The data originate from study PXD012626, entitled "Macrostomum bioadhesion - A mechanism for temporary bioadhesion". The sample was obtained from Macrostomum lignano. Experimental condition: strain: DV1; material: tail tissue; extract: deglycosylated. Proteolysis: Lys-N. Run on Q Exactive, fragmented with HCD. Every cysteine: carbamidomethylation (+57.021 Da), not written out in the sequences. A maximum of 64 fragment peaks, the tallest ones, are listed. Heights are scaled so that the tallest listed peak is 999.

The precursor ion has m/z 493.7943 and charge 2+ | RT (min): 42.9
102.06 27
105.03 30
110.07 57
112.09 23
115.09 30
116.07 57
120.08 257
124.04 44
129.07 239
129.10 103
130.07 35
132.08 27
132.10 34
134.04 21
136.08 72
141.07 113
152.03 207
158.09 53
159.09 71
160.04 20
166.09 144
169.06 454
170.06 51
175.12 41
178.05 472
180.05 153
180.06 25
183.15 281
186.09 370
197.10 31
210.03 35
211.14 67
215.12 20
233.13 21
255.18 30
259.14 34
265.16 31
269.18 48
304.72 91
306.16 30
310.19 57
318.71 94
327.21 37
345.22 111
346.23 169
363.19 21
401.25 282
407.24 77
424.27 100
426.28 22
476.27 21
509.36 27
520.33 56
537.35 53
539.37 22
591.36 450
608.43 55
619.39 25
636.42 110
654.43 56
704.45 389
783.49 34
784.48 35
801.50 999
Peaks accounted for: y1 at 166.09 | y2 at 265.16 | y5 at 591.36 | y6 at 704.45 | y7 at 801.50 | y7++ at 401.25 | b2 at 186.09 | y7-NH3 at 784.48 | b2-NH3 at 169.06 | a2 at 158.09 | int PL-CO at 183.15 | int PL at 211.14 | int LGR at 327.21 | int PLGR at 424.27 | int GRIV at 426.28 | int PLGRI at 537.35 | int PLGRIV at 636.42 | imm. R-NH3 at 112.09 | imm. F at 120.08
Leading candidate: GQPLGRIVF
Confidence in the match: high, 99%
Calculated monoisotopic mass: 985.5709 Da | Precursor error: +3.2 ppm | Matched intensity: 57% | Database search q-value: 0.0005 | Precursor neutral mass: 985.574 Da | Specificity: one end was not made by the enzyme | Order taken from the database: G1-Q2, G5-I7